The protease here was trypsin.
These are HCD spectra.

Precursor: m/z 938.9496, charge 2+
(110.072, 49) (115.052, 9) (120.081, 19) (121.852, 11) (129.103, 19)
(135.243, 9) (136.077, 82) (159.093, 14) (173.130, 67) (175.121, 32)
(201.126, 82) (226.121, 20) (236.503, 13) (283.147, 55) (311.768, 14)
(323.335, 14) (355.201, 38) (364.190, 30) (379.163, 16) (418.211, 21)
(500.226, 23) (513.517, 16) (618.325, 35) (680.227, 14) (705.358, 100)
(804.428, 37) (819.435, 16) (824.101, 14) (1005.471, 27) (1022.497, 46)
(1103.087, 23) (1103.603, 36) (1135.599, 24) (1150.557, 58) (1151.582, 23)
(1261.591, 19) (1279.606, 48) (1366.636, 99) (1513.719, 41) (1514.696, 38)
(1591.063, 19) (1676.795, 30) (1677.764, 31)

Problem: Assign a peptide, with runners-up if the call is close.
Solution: TVYFSEQW[+31.9898]VSSLNER 90%

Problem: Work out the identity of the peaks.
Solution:
| m/z | ion |
|---|---|
| 705.358 | y6 |
| 1366.636 | y11 |
| 136.077 | Y immonium |
| 201.126 | b2 |
| 173.130 | a2 |
| 1150.557 | y9 |
| 1279.606 | y10 |
| 1022.497 | y8 |
| 1513.719 | y12 |
| 804.428 | y7 |
| 618.325 | y5 |
| 175.121 | y1 |
| 364.190 | b3 |
| 1005.471 | y8-17 |
| 418.211 | y3 |
| 120.081 | F immonium |
| 1261.591 | y10-18 |
| 159.093 | W immonium |

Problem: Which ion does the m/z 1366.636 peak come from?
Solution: m/z 1366.636, ion y11, the last 11 residues (SEQWVSSLNER), charge 1+.

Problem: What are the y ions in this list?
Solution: y1, y3, y5, y6, y7, y8, y9, y10, y11 and y12.